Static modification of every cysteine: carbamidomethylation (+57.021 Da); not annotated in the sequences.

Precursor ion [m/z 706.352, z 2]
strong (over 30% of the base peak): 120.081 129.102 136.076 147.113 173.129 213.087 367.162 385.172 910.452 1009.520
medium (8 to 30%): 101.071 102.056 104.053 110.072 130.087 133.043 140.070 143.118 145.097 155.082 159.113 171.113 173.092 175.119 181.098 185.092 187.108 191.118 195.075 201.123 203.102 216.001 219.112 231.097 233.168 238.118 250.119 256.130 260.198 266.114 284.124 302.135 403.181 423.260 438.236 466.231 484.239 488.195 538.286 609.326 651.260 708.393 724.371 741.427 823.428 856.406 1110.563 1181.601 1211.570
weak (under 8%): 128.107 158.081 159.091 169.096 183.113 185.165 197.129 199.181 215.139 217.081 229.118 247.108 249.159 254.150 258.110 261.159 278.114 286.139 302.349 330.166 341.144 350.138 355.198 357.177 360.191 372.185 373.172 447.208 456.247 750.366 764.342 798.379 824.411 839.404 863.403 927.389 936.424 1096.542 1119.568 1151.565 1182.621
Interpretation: ETATVSDVADYLK 99%
PTMs: none
Chemical formula: C61H98N14O24
Share of listed intensity explained: 56%
Cleavages seen: 11 of 12
Neutral mass: 1410.689 Da
Fragment annotation: 910.452 = y8, 129.102 = y1-18, 136.076 = Y immonium, 213.087 = b2-18, 385.172 = b4-18, 1009.520 = y9, 173.129 = int TV-28, 147.113 = y1, 284.124 = b3-18, 708.393 = y6, 1110.563 = y10, 201.123 = int TV, 423.260 = y3, 609.326 = y5, 231.097 = b2, 173.092 = int TA, 203.102 = a2, 145.097 = int TA-28, 1181.601 = y11, 823.428 = y7, 538.286 = y4, 484.239 = b5-18, 302.135 = b3, 102.056 = a1, 130.087 = y1-17, 155.082 = int TA-18, 403.181 = b4, 260.198 = y2, 159.113 = int VS-28, 187.108 = int VS, 171.113 = int VA, 143.118 = int VA-28, 856.406 = b9-18, 183.113 = int TV-18, 286.139 = int DVA, 169.096 = int VS-18, 373.172 = int SDVA

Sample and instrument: Sample source (organism): Giardia duodenalis assemblage B. The sample: strain: WBC6; material: trophozoites; genotype: wild type (untransfected); medium: modified TYI-S-33. The digesting enzyme was trypsin. Recorded with HCD fragmentation (instrument: Q Exactive HF).